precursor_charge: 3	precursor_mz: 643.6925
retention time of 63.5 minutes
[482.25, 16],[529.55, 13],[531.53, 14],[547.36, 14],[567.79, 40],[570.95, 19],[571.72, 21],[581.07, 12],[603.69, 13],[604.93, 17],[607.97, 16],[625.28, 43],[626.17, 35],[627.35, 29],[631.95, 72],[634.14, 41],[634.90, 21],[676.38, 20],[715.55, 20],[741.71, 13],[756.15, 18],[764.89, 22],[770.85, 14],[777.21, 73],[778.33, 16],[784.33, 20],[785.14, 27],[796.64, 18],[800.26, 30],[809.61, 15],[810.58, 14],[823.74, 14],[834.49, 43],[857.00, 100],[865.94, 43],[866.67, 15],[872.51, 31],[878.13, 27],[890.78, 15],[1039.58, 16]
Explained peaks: y5+ at 547.36 | y6+ at 676.38 | y7+ at 777.21 | y16++ at 809.61 | y17++ at 865.94 | b5+ at 482.25 | b11+ at 1039.58 | b16++ at 785.14 | b17++ at 834.49 | b18++ at 878.13 | b12-H2O++ at 567.79 | y7+ isotope at 778.33
First choice: VVLAVTNLGATLTEEGVSR
Probability correct: 99%
Formula: C83H145N23O29
Theoretical neutral mass: 1928.0579 Da
Precursor mass error: -1.1 ppm
Explained intensity: 33%
Bond coverage: 10 of 18
Order not fixed by the main ion series: A4-V5, T6-T11, E15-G16

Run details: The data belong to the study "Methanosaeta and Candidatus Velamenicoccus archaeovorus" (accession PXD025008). Sample conditions: run type: fraction series; organism: Methanosaeta and Candidatus Velamenicoccus archaeovorus (enrichment culture); material: cells; medium: methanogenic medium with limonene as carbon source; extract: 10 000 S pellet (10kS cells); fraction: gel slice 01. Peptides were generated by digestion with trypsin. Instrument used: LTQ Orbitrap Velos. Fragmentation used: CID. MS2 resolution: low (0.5 m/z tolerance).